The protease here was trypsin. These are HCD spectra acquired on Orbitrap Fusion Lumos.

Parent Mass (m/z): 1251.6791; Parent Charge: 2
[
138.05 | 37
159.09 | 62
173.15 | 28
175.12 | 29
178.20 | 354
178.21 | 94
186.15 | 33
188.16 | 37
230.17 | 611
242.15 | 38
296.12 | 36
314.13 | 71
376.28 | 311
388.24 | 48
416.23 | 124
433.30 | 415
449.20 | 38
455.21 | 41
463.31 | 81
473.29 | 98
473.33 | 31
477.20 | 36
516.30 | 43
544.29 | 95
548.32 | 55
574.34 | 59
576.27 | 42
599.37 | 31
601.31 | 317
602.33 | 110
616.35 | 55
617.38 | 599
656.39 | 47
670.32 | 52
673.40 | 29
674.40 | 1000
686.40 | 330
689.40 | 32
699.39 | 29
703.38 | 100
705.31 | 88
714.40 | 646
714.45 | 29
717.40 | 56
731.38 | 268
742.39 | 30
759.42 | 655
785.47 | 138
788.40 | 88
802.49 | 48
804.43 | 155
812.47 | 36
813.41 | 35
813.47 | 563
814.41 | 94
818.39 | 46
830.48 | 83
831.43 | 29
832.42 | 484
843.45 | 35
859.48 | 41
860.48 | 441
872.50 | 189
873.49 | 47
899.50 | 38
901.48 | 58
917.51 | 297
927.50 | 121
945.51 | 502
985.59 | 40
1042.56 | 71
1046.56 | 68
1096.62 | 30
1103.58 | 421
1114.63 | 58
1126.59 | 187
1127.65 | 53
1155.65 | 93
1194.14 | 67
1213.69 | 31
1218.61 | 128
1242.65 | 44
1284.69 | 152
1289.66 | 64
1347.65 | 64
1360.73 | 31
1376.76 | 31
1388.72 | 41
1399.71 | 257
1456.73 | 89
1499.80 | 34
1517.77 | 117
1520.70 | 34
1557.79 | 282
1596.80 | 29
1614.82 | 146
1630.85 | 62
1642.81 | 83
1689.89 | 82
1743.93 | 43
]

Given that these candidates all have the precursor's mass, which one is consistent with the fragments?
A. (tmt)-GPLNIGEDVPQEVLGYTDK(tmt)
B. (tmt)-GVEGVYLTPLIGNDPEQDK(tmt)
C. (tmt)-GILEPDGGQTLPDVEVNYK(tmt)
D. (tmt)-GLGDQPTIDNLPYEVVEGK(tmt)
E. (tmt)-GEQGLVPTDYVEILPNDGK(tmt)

The peptide is (tmt)-GEQGLVPTDYVEILPNDGK(tmt) (E).

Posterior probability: 99%
Peaks accounted for: y5 (759.42) | b5 (714.40) | whole tag (230.17) | b6 (813.47) | y2 (433.30) | a5 (686.40) | b4 (601.31) | y1 (376.28) | y6 (872.50) | b9 (1126.59) | a6 (785.47) | b2 (416.23) | b12 (1517.77) | b3 (544.29) | PTDYVE internal (705.31) | y13 (1689.89) | PTD internal (314.13) | b10 (1289.66) | b13 (1630.85) | y8 (1114.63) | y3 (548.32) | a2 (388.24) | b14 (1743.93) | a3 (516.30) | PTDYV internal (576.27) | b11 (1388.72) | y7 (985.59) | PTD-18 internal (296.12) | PTDY internal (477.20) | a11 (1360.73) | y10 (1376.76) | y9 (1213.69) | y5-17 (742.39) | y8-18 (1096.62)